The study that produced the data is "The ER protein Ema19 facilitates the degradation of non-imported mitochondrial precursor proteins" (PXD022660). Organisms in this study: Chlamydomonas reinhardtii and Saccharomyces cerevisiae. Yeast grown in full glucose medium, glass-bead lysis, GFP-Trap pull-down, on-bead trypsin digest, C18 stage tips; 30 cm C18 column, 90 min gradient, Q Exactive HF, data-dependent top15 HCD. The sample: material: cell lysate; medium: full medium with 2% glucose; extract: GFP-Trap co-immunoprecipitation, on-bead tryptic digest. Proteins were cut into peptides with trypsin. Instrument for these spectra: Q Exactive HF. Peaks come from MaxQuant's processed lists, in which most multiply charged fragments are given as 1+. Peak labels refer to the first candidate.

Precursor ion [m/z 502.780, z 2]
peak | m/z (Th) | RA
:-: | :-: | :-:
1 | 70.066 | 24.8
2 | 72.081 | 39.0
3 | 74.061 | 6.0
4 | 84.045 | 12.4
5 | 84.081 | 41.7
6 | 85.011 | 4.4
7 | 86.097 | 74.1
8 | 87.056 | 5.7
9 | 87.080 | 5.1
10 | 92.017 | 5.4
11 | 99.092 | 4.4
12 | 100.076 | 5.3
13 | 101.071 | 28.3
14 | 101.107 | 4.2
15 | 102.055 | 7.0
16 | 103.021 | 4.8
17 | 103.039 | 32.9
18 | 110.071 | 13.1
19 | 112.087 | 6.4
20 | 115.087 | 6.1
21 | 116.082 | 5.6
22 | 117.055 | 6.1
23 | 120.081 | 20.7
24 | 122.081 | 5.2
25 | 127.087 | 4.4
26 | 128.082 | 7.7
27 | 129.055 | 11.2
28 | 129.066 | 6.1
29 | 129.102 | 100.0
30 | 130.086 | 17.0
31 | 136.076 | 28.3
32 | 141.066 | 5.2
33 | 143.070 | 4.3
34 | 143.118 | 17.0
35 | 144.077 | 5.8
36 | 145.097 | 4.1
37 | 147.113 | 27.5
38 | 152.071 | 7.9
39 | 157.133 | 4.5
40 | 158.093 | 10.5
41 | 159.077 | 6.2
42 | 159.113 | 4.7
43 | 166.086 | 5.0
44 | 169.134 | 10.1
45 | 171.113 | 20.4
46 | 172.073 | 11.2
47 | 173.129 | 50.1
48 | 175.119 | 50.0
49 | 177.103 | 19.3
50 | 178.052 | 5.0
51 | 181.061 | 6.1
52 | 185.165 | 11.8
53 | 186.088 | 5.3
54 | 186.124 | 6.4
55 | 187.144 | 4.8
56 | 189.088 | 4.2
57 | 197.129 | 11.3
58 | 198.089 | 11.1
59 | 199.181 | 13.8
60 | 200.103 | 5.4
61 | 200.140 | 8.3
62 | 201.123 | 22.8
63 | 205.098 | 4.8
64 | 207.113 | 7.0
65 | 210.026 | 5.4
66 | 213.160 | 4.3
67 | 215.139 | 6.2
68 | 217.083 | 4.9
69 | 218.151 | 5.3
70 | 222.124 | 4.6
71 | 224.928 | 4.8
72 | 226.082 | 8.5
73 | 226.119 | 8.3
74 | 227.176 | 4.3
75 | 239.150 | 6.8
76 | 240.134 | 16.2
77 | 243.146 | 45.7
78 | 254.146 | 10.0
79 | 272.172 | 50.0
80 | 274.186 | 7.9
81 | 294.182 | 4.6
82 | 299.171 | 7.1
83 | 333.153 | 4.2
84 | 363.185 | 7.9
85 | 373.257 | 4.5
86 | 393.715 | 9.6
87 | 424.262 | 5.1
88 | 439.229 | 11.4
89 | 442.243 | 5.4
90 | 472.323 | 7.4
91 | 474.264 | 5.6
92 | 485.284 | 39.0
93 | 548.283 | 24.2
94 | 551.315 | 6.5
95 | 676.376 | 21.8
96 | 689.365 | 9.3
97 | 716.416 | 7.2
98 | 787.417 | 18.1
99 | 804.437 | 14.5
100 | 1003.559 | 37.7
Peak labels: y1 at 175.119, y2 at 272.172, y4 at 548.283, y5 at 676.376, y6 at 804.437, b2 at 201.123, y1-NH3 at 158.093, y6-NH3 at 787.417, y6-H2O^2 at 393.715, a2 at 173.129, P immonium at 70.066, E-H2O immonium at 84.045, K-NH3 immonium at 84.081, L/I immonium at 86.097, Q immonium at 101.071, K immonium at 101.107, E immonium at 102.055, R-NH3 immonium at 112.087, F immonium at 120.081
Best candidate: SLQKFEPR (confident)
PTMs: none
Calculated monoisotopic mass: 1003.5451 Da
Matched intensity: 36%
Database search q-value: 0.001
Protein match: Bud site selection protein 22 (BUD22, Q04347)
Organism: Saccharomyces cerevisiae
Neutral mass: 1003.545 Da